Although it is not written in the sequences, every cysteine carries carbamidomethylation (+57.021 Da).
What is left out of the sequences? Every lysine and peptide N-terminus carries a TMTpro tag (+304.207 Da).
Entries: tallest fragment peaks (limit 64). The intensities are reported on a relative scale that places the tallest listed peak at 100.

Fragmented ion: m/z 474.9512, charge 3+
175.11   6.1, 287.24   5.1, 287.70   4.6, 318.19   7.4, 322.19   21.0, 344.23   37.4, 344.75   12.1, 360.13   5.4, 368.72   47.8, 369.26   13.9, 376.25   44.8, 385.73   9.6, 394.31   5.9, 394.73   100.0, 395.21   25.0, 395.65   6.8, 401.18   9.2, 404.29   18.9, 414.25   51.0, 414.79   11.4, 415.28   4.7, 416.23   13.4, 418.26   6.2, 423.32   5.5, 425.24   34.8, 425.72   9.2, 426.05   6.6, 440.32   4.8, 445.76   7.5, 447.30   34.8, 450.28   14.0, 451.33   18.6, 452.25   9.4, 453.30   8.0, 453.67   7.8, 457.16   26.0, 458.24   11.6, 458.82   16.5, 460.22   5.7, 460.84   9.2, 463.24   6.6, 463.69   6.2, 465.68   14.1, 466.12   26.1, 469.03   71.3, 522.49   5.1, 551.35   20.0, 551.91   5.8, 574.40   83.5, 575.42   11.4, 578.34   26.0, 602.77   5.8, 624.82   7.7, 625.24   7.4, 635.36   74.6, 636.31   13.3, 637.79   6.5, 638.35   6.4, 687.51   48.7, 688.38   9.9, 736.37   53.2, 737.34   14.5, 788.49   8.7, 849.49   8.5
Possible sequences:
1) AVVITGQQFR	0.99
Cleavages seen: 8 of 9
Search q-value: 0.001
Order not fixed by the main ion series: none
Annotation:
394.73 → b5²⁺
574.40 → b3
635.36 → y5
469.03 → precursor-H2O³⁺
736.37 → y6
414.25 → b6-H2O²⁺
687.51 → b4
368.72 → y6²⁺
376.25 → b1
425.24 → y7²⁺
447.30 → a2
578.34 → y4
322.19 → y2
551.35 → b8²⁺
737.34 → y6 13C
450.28 → y3
416.23 → y7-H2O²⁺
636.31 → y5 13C
575.42 → b3 13C
688.38 → b4 13C
385.73 → b5-H2O²⁺
788.49 → b5
849.49 → y7
624.82 → b9²⁺
318.19 → y5²⁺
175.11 → y1
423.32 → b6²⁺

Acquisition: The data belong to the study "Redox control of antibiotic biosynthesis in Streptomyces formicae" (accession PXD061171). The origin of the sample is Streptomyces formicae. Proteins were proteolysed with trypsin. Data were collected with CID fragmentation on Orbitrap Eclipse. Fragment m/z values are accurate only to about 0.5.